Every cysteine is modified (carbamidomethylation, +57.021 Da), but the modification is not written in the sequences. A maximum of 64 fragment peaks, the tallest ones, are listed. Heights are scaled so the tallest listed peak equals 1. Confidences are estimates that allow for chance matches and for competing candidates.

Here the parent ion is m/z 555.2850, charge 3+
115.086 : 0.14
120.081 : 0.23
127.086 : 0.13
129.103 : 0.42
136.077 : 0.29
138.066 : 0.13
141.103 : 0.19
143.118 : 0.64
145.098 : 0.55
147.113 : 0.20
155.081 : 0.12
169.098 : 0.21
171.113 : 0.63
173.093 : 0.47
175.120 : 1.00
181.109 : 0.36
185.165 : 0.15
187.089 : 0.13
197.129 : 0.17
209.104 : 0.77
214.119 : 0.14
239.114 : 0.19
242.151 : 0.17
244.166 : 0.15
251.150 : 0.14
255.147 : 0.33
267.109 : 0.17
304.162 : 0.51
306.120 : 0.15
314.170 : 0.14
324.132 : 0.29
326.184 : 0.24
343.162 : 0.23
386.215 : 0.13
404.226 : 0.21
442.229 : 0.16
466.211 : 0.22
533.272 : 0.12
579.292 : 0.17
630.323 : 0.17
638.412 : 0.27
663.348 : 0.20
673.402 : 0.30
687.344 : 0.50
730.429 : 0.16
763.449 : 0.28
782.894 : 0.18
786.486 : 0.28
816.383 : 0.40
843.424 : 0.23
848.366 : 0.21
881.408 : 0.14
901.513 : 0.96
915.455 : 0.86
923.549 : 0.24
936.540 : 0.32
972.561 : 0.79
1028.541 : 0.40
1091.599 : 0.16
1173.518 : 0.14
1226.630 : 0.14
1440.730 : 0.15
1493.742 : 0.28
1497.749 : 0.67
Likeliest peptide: VAAAADHIVEGPEGATR (near certain)
Chemical formula: C70H114N22O25
Calculated monoisotopic mass: 1662.8325 Da
Precursor mass error: +0.4 ppm
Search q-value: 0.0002
Organism: Streptomyces rimosus
Annotated peaks:
m/z 143.118: a2
m/z 171.113: b2
m/z 175.120: y1
m/z 214.119: AAA internal
m/z 242.151: b3
m/z 324.132: ADH internal
m/z 386.215: y4-H2O
m/z 404.226: y4
m/z 533.272: y5
m/z 630.323: y6
m/z 687.344: y7
m/z 782.894: y16++
m/z 816.383: y8
m/z 915.455: y9
m/z 1028.541: y10
m/z 1493.742: y15

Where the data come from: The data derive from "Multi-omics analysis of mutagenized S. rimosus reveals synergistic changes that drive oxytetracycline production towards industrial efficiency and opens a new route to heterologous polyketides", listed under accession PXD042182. Sample: Streptomyces rimosus subsp. rimosus. The sample: material: cells. Digest: trypsin. The measurements were made on Q Exactive HF. Processing: isotope clusters collapsed and converted to charge 1; other peaks left as measured.